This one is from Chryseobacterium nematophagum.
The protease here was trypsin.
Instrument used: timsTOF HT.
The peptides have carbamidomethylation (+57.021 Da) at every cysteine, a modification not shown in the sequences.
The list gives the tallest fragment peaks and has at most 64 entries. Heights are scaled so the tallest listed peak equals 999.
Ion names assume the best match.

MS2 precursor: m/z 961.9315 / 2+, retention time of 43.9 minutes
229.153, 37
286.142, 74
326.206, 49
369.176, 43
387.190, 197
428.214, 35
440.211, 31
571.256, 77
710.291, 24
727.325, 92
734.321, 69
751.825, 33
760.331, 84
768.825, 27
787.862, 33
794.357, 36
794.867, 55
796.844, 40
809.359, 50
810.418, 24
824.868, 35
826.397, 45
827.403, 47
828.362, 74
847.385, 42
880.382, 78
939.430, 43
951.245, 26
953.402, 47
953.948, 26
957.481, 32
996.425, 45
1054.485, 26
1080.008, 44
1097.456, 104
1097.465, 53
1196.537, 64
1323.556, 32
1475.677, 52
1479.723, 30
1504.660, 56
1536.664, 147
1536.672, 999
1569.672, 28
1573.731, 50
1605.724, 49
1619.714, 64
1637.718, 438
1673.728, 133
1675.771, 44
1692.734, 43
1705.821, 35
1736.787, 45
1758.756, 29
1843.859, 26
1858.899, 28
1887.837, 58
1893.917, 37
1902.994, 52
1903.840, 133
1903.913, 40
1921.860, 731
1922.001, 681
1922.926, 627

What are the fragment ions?
| m/z | ion |
|---|---|
| 286.142 | b3 |
| 369.176 | b4-H2O |
| 387.190 | b4 |
| 571.256 | y4 |
| 710.291 | b7-NH3 |
| 727.325 | b7 |
| 734.321 | y5 |
| 760.331 | y12-NH3++ |
| 768.825 | y12++ |
| 809.359 | b8-NH3 |
| 826.397 | b8 |
| 827.403 | b8 isotope |
| 953.402 | p-NH3++ |
| 996.425 | y7 |
| 1097.465 | y8 |
| 1196.537 | y9 |
| 1536.664 | y12 |
| 1573.731 | y13-CH4SO |
| 1619.714 | y13-H2O |
| 1637.718 | y13 |
| 1736.787 | y14 |
| 1758.756 | b15-H2O |

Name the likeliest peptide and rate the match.
1. ADVTPNEVTDFYNM[+15.9949]YK (secure)

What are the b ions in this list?
b3, b4, b7 and b8.

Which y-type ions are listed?
y4, y5, y7, y8, y9, y12, y13 and y14.